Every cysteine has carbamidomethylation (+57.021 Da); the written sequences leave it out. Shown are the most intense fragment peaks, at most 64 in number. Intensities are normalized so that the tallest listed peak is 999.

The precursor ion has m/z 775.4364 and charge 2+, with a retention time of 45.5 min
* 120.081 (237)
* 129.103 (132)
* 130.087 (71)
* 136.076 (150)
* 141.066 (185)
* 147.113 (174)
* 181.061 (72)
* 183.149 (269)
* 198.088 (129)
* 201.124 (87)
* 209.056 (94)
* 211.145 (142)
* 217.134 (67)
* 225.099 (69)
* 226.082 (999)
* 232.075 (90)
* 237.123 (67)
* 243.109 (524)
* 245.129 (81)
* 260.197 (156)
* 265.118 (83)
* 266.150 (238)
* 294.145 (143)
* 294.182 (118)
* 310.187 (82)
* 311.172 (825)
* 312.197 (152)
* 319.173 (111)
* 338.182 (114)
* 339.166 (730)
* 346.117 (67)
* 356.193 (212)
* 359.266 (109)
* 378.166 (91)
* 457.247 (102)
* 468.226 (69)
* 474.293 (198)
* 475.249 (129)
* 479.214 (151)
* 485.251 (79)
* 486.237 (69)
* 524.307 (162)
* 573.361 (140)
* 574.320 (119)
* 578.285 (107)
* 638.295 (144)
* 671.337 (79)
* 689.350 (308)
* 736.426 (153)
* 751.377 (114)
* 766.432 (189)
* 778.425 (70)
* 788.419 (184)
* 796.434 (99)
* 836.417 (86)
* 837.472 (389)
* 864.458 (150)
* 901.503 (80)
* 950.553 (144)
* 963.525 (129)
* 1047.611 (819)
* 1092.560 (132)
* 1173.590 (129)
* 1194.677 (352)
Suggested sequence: none found
Precursor neutral mass: 1548.858 Da

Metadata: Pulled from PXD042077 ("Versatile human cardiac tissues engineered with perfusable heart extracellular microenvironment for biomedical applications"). The sample comes from Sus scrofa domesticus. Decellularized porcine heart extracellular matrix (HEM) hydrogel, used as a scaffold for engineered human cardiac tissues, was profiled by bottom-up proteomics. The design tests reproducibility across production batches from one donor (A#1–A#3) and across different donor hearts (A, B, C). Recorded for this sample: material: decellularized heart extracellular matrix hydrogel. Enzyme: trypsin. Fragmentation: HCD; instrument: Q Exactive HF.